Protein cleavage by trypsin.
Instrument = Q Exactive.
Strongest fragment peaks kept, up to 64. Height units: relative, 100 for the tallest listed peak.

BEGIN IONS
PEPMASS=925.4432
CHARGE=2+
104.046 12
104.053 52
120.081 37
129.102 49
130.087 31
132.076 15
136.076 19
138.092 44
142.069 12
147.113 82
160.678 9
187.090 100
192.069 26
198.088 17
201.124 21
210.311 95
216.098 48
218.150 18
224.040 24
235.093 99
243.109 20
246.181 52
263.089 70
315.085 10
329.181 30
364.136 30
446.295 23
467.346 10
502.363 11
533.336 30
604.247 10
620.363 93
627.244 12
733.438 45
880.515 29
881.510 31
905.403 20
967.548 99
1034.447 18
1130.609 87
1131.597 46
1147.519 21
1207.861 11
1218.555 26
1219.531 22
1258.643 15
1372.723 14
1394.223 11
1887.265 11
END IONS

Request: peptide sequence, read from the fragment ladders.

At charge 2+, a precursor m/z of 925.4432 gives a neutral mass of 1848.872 Da.

y ladder (C-terminus first), start = water + proton (19.018):
y1 147.113: +128.095 = K
y2 246.181: +99.068 = V
y4 446.295: +200.114 = a gap consistent with L/I + S, or T + V
y5 533.336: +87.041 = S
y6 620.363: +87.027 = S
y7 733.438: +113.075 = L/I
y8 880.515: +147.077 = F
y9 967.548: +87.033 = S
y10 1130.609: +163.061 = Y
y12 1372.723: +242.114 = a gap consistent with E + L/I, or N + Q
Mass difference, last y ion to MH+: 477.16 = a gap of unknown composition

From a start of one proton (1.007), the b ions read from the N-terminal end:
b2 263.089: +262.082 = a gap consistent with D + F, or D + M(+15.99), or M + M
b3 364.136: +101.047 = T

From b 364.136, y 1372.723 and the neutral mass: 114.03 = N

Reading, N- to C-terminus: <gap 262.082>TN<gap 242.114>YSFLSS<gap 200.114>VK (unresolved stretches are given as masses). Read L as L or I.

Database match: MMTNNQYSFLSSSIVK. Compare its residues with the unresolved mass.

262.082: MM, 262.081 by calculation
242.114: NQ, 242.102 by calculation
200.114: SI, 200.116 by calculation
Calculated mass 1848.875 Da; observed 1848.872 Da.

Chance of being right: 99%
Fragment matches: 104.053 M immonium | 120.081 F immonium | 129.102 y1-H2O | 130.087 y1-NH3 | 136.076 Y immonium | 147.113 y1 | 198.088 internal TN-H2O | 201.124 internal LS | 216.098 internal TN | 235.093 a2 | 243.109 internal NQ | 246.181 y2 | 263.089 b2 | 364.136 b3 | 446.295 y4 | 533.336 y5 | 620.363 y6 | 733.438 y7 | 880.515 y8 | 967.548 y9 | 1130.609 y10 | 1372.723 y12